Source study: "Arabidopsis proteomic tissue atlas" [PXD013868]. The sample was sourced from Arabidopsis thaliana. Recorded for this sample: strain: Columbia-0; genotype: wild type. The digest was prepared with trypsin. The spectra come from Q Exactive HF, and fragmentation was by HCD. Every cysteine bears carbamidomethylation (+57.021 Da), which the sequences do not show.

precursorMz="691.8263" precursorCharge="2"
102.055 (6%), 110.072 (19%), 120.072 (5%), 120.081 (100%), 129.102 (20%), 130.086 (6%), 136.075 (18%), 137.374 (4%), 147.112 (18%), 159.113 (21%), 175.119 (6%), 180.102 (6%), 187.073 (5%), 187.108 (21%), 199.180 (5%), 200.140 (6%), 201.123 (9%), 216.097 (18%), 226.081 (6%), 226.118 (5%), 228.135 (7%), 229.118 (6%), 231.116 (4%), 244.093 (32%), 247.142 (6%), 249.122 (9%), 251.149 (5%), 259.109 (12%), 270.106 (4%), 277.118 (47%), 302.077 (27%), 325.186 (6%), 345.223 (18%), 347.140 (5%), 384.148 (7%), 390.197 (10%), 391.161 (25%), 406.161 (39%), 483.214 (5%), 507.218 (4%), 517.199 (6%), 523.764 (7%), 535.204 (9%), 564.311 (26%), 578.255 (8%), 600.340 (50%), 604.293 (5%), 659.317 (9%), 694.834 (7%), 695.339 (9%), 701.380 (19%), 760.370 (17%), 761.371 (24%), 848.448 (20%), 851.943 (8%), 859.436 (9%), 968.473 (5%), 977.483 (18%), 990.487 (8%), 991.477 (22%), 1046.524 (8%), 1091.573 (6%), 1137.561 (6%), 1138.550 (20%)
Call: (+42.01)-SFEEFTPLNEK
Assignment confidence: confident, 99%
Lower-ranked matches: none found
Calculated mass: 1381.6402 Da
Precursor error: -1.5 ppm
Source protein: Methylthioribose kinase (MTK, Q9C6D2)
Position in protein: 2-12
Precursor neutral mass: 1381.638 Da
Fragment ions:
y1 147.112
y3 390.197
y5 600.340
y6 701.380
y7 848.448
y8 977.483
b2 277.118
b3 406.161
b4 535.204
y1-H2O 129.102
y1-NH3 130.086
b2-H2O 259.109
b4-H2O 517.199
a1 102.055
a2 249.122
int(LN-CO) 200.140
int(LN) 228.135
int(PLN) 325.186
immonium F 120.081
Probably co-isolated: NEFMVNWDGLR (2+), giving y1 175.119, b2 244.093, y3 345.223, b3 391.161, y6 760.370, y7 859.436, y8 990.487